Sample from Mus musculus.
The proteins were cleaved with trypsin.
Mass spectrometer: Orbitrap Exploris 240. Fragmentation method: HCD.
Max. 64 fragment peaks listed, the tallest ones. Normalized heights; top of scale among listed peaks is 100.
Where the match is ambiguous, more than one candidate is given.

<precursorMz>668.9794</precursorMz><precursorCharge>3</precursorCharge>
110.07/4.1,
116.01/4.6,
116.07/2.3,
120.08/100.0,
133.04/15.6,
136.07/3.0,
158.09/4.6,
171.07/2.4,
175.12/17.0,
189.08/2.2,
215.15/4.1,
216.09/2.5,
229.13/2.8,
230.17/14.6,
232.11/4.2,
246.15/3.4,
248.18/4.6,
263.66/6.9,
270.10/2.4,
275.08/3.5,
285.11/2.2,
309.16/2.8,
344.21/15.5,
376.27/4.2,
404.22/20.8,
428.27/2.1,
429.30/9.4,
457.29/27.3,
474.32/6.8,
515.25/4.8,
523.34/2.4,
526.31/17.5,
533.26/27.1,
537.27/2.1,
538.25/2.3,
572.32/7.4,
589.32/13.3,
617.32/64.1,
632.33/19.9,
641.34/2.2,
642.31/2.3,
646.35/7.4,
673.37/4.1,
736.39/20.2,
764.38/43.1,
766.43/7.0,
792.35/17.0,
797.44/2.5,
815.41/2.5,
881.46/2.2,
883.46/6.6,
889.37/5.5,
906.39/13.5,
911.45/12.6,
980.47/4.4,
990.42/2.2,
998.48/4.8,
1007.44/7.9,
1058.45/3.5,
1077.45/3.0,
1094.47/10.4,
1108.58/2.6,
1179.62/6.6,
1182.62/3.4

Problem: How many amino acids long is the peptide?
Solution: A total of 15 residues.

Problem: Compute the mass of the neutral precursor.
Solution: 2003.916 Da, found by subtracting 1.00728 from the m/z and multiplying the difference by 3.

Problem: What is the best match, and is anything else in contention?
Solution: (tmt)-NIC(cam)FFSTNC(cam)VEGTAR 0.99

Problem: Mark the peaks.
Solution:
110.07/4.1 ?,
116.01/4.6 ?,
116.07/2.3 ?,
120.08/100.0 imm(F),
133.04/15.6 imm(C(cam)),
136.07/3.0 ?,
158.09/4.6 y1-NH3,
171.07/2.4 int(ST-H2O),
175.12/17.0 y1,
189.08/2.2 int(ST),
215.15/4.1 ?,
216.09/2.5 int(TN),
229.13/2.8 y2-NH3,
230.17/14.6 tag ion,
232.11/4.2 ?,
246.15/3.4 y2,
248.18/4.6 ?,
263.66/6.9 ?,
270.10/2.4 ?,
275.08/3.5 int(NC(cam)),
285.11/2.2 ?,
309.16/2.8 ?,
344.21/15.5 b1,
376.27/4.2 ?,
404.22/20.8 y4,
428.27/2.1 ?,
429.30/9.4 a2,
457.29/27.3 b2,
474.32/6.8 ?,
515.25/4.8 y5-H2O,
523.34/2.4 ?,
526.31/17.5 ?,
533.26/27.1 y5,
537.27/2.1 ?,
538.25/2.3 ?,
572.32/7.4 ?,
589.32/13.3 a3,
617.32/64.1 b3,
632.33/19.9 y6,
641.34/2.2 ?,
642.31/2.3 ?,
646.35/7.4 ?,
673.37/4.1 ?,
736.39/20.2 a4,
764.38/43.1 b4,
766.43/7.0 ?,
792.35/17.0 y7,
797.44/2.5 ?,
815.41/2.5 ?,
881.46/2.2 ?,
883.46/6.6 a5,
889.37/5.5 y8-NH3,
906.39/13.5 y8,
911.45/12.6 b5,
980.47/4.4 b6-H2O,
990.42/2.2 y9-NH3,
998.48/4.8 b6,
1007.44/7.9 y9,
1058.45/3.5 ?,
1077.45/3.0 y10-NH3,
1094.47/10.4 y10,
1108.58/2.6 ?,
1179.62/6.6 ?,
1182.62/3.4 ?
Probable co-eluting peptide: (tmt)-AGVDGWFK(tmt) (2+, m/z 669.38): y1 376.27, y2 523.34, b4 572.32, y4 766.43, b6 815.41, y5 881.46